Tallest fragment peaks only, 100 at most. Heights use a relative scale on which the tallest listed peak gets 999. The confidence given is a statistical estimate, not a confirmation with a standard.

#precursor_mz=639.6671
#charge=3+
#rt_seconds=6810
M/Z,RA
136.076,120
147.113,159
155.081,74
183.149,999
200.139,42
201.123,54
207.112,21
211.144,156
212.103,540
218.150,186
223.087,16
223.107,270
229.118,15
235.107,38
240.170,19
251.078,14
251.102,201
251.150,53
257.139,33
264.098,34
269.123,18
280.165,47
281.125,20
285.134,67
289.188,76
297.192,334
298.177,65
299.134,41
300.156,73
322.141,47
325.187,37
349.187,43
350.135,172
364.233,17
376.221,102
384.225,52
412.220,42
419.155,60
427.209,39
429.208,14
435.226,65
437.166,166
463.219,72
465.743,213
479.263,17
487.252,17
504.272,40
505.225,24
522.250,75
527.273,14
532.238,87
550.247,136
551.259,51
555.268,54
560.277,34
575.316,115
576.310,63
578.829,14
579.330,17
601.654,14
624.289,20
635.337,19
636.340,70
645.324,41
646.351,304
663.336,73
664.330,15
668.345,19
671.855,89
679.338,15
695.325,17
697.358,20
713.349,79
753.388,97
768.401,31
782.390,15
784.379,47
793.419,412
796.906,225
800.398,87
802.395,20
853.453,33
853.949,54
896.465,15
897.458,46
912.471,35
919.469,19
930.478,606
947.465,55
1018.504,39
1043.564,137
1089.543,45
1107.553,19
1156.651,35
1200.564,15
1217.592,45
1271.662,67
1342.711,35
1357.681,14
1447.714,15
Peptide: GGPISYADLIHFAAQSAAK
Estimated confidence: very strong, 99%
Modified residues: none | Elemental formula: C87H133N23O26 | Matched intensity: 79% | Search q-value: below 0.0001 | Measured neutral mass: 1915.979 Da | Order not shown by the fragments: none
Assignments: 136.08 [immonium Y], 147.11 [y1], 155.08 [int. GP], 183.15 [int. PI-CO], 200.14 [y2-H2O], 201.12 [y2-NH3], 207.11 [int. YA-CO], 211.14 [int. PI], 212.10 [b3], 218.15 [y2], 223.11 [int. SY-CO], 229.12 [int. DL], 235.11 [int. YA], 251.10 [int. SY], 251.15 [int. IH], 257.14 [int. HF-CO], 280.17 [int. PIS-H2O], 285.13 [int. HF], 289.19 [y3], 297.19 [a4], 298.18 [int. PIS], 300.16 [int. ADL], 322.14 [int. SYA], 325.19 [b4], 350.14 [int. YAD], 364.23 [int. LIH], 376.22 [y4], 384.23 [a5], 412.22 [b5], 427.21 [int. HFAA], 435.23 [int. ISYA], 437.17 [int. SYAD], 463.22 [int. YADL], 465.74 [y9++], 479.26 [int. DLIH], 487.25 [y5-NH3], 504.27 [y5], 575.32 [y6], 578.83 [y11++], 579.33 [y11++ isotope], 601.65 [y17+++], 636.34 [y12++], 646.35 [y7], 753.39 [y14++], 793.42 [y8], 796.91 [y15++], 853.45 [y16++], 853.95 [y16++ isotope], 912.47 [y9-H2O], 930.48 [y9], 1043.56 [y10], 1156.65 [y11], 1342.71 [y13]

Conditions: Species of origin: Glycine max. Experimental condition: material: leaf; setting: growth chamber, vermiculite; time: 28 days after planting. The proteins had been digested by trypsin. The measurements were made on Q Exactive HF.